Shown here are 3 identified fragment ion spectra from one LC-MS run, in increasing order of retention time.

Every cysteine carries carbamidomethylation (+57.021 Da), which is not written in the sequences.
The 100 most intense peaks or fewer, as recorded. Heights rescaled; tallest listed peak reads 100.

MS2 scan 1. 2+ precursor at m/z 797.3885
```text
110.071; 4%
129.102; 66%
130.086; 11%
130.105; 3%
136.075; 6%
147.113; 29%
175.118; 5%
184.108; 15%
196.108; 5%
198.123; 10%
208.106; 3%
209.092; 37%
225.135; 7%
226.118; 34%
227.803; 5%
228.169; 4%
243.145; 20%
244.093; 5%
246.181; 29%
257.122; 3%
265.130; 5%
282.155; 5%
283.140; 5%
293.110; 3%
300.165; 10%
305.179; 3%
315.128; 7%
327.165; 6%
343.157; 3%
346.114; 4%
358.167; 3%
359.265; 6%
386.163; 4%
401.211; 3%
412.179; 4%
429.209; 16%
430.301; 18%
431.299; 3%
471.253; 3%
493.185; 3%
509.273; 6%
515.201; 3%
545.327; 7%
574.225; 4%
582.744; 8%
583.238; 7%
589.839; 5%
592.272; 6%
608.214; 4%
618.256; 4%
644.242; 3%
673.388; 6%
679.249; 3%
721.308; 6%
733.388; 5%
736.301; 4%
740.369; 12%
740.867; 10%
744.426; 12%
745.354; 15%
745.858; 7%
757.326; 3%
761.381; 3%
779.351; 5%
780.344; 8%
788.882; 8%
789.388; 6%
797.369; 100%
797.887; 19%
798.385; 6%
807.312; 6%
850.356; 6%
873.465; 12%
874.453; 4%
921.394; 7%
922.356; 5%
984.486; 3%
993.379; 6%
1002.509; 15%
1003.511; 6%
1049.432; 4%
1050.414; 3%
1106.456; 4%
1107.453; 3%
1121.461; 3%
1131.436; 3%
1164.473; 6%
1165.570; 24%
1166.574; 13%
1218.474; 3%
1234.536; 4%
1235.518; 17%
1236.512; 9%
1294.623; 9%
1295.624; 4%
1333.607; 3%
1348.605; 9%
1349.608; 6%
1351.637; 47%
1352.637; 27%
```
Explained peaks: y1 at 147.113; y2 at 246.181; y3 at 359.265; y4 at 430.301; y5 at 545.327; y6 at 673.388; y7 at 744.426; y8 at 873.465; y9 at 1002.509; y10 at 1165.570; y11 at 1294.623; y12 at 1351.637; y13 2+ at 740.369; b2 at 243.145; b3 at 300.165; b4 at 429.209; b5 at 592.272; b6 at 721.308; b7 at 850.356; b8 at 921.394; b10 at 1164.473; b10 2+ at 582.744; b11 at 1235.518; b11 2+ at 618.256; b12 at 1348.605; y1-H2O at 129.102; y1-NH3 at 130.086; y2-H2O at 228.169; b2-H2O at 225.135; b2-NH3 at 226.118; b3-H2O at 282.155; b3-NH3 at 283.140; b4-NH3 at 412.179; b10-NH3 2+ at 574.225; a4 at 401.211; precursor-NH3 2+ at 788.882; internal QD at 244.093; internal EY at 293.110; internal AQD at 315.128; imm(Y) at 136.075; y1-H2O 13C at 130.105; y13 2+ 13C at 740.867; precursor-NH3 2+ 13C at 789.388; y9 13C at 1003.511; y10 13C at 1166.574; b11 13C at 1236.512; y11 13C at 1295.624; b12 13C at 1349.608; y12 13C at 1352.637
Best hit: NKGEYEEAQDAIVK [0.99]
Precursor mass error: -3.6 ppm; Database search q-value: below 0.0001; From protein: DNA mismatch repair protein Msh2 (Msh2, P43247); Residues: 566-579

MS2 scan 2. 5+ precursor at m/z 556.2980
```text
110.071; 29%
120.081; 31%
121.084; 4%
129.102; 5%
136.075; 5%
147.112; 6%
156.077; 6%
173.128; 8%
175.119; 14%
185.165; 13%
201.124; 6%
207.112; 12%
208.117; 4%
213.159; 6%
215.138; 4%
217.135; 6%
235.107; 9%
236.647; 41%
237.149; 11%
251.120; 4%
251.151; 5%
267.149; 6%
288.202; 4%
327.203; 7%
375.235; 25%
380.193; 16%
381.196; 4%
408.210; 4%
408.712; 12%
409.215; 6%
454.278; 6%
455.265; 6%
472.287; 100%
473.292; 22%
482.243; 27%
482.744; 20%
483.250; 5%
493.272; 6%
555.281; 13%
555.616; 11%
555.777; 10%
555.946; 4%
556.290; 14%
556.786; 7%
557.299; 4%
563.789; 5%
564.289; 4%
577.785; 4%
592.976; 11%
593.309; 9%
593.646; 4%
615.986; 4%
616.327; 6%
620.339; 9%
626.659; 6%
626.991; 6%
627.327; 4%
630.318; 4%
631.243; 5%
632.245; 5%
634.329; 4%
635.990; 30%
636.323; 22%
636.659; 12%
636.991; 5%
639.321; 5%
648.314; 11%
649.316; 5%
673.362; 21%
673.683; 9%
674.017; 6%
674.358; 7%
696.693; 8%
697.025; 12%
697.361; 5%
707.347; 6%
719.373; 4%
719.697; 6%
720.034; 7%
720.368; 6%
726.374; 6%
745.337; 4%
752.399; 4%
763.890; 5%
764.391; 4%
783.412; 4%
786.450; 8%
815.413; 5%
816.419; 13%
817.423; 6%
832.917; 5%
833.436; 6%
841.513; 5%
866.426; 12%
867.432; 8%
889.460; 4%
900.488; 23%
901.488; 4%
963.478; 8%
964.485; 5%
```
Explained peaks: y1 at 175.119; y2 at 288.202; y3 at 375.235; y4 at 472.287; y4 2+ at 236.647; b3 at 380.193; b4 at 493.272; b10 2+ at 577.785; b11 2+ at 634.329; b16 3+ at 592.976; b17 3+ at 635.990; b18 3+ at 673.683; y4-H2O at 454.278; y4-NH3 at 455.265; b13-H2O 2+ at 726.374; a2 at 215.138; internal LS-CO at 173.128; internal LS at 201.124; internal HL at 251.151; imm(H) at 110.071; y4 2+ 13C at 237.149; b3 13C at 381.196; y4 13C at 473.292; b16 3+ 13C at 593.309; b16 3+ 13C2 at 593.646; b17 3+ 13C at 636.323; b17 3+ 13C2 at 636.659; b17 3+ 13C3 at 636.991; b18 3+ 13C at 674.017
Best hit: LEHLSVSHNHLTTLHGELSSLPSLR [0.99]
Precursor mass error: -3.0 ppm; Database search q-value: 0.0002; From protein: Protein flightless-1 homolog (Flii, Q9JJ28); Residues: 58-82

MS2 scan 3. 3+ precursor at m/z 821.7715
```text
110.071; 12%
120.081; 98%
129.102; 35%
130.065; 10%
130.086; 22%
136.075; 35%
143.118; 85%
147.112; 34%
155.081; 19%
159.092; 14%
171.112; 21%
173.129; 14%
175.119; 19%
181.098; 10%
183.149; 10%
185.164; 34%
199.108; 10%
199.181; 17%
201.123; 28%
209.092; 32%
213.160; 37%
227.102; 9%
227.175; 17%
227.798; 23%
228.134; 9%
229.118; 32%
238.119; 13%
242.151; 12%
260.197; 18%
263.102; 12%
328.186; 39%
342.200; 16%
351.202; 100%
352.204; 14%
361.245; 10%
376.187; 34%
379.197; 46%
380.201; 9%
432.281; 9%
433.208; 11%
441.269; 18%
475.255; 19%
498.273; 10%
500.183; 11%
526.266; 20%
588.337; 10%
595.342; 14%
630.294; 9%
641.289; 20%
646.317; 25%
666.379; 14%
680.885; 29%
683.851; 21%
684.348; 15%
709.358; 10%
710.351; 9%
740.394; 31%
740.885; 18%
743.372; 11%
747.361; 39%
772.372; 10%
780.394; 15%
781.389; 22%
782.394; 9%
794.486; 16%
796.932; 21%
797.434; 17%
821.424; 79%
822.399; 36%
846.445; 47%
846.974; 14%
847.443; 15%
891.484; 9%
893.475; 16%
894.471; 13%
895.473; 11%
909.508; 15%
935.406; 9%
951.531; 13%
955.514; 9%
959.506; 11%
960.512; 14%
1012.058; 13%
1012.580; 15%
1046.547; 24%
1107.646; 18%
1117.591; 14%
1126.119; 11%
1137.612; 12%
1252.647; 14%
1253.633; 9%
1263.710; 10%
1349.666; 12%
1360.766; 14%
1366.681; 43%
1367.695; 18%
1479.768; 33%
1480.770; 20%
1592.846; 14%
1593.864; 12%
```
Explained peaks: y1 at 147.112; y2 at 260.197; y3 at 361.245; y4 at 432.281; y5 at 595.342; y6 at 666.379; y7 at 794.486; y8 at 909.508; y10 at 1137.612; y11 at 1252.647; y12 at 1366.681; y12 2+ at 683.851; y13 at 1479.768; y13 2+ at 740.394; y14 at 1592.846; y14 2+ at 796.932; y17 2+ at 960.512; b2 at 227.102; b7 at 772.372; y1-H2O at 129.102; y1-NH3 at 130.086; y8-H2O at 891.484; y12-NH3 at 1349.666; y17-H2O 2+ at 951.531; b2-H2O at 209.092; b4-H2O at 379.197; b5-H2O at 526.266; b6-H2O at 641.289; a2 at 199.108; internal DLV at 328.186; internal LFD at 376.187; internal GLFD at 433.208; internal DLVI at 441.269; internal FDLV at 475.255; imm(F) at 120.081; imm(Y) at 136.075; b4-H2O 13C at 380.201; y12 2+ 13C at 684.348; y14 2+ 13C at 797.434; y12 13C at 1367.695; y13 13C at 1480.770
Best hit: EPGLFDLVIINDDLDKAYATLK [0.99]
Precursor mass error: -0.7 ppm; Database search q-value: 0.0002; From protein: Guanylate kinase (Guk1, Q64520); Residues: 161-182
Probably mixed in: QAADMILLDDNFASIVTGVEEGR [z=3] - y1 at 175.119; b6 at 630.294; y6 at 646.317; b7 at 743.372; y7 at 747.361; y10 at 1046.547; y11 at 1117.591

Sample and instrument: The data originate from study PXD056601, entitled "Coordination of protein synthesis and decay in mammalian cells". The sample was taken from Mus musculus. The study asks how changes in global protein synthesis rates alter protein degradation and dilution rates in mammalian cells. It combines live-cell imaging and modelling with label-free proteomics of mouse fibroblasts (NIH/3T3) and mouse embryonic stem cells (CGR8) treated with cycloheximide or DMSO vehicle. The digesting enzyme was trypsin. The spectra come from Orbitrap Exploris 480, and fragmentation was by HCD.